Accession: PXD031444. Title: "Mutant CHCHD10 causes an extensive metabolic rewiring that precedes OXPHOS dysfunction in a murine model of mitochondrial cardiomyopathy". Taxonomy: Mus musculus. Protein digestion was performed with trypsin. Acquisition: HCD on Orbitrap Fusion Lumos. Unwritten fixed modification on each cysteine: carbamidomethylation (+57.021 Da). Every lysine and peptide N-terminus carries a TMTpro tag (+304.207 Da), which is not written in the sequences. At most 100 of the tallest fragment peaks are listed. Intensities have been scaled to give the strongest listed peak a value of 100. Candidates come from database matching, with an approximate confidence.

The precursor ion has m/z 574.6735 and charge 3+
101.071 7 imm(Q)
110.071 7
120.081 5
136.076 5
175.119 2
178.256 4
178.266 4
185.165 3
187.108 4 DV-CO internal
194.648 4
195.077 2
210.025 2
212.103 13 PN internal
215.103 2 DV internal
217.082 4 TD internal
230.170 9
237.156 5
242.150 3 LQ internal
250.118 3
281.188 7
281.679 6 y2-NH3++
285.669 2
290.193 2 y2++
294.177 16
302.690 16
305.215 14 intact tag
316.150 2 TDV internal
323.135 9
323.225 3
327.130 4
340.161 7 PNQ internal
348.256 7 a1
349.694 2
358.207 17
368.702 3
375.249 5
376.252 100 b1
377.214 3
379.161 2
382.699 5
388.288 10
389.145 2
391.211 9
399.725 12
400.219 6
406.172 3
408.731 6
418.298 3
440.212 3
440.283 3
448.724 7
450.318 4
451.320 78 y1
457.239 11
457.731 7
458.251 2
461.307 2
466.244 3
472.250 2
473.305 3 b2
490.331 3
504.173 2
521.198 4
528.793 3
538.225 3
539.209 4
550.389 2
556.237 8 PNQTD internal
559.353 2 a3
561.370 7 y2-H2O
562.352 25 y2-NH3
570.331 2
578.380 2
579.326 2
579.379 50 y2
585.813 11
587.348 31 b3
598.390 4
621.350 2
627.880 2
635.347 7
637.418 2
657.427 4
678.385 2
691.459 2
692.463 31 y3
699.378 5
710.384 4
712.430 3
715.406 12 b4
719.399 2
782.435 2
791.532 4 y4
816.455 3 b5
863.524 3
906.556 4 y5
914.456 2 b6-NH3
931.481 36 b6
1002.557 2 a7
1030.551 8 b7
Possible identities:
1. APNQTDVLQK (99%)
Elemental formula: C63[13C]14H130N16[15N]4O23
Share of listed intensity explained: 60%
Cleavages seen: 9 of 9
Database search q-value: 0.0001
Precursor neutral mass: 1720.999 Da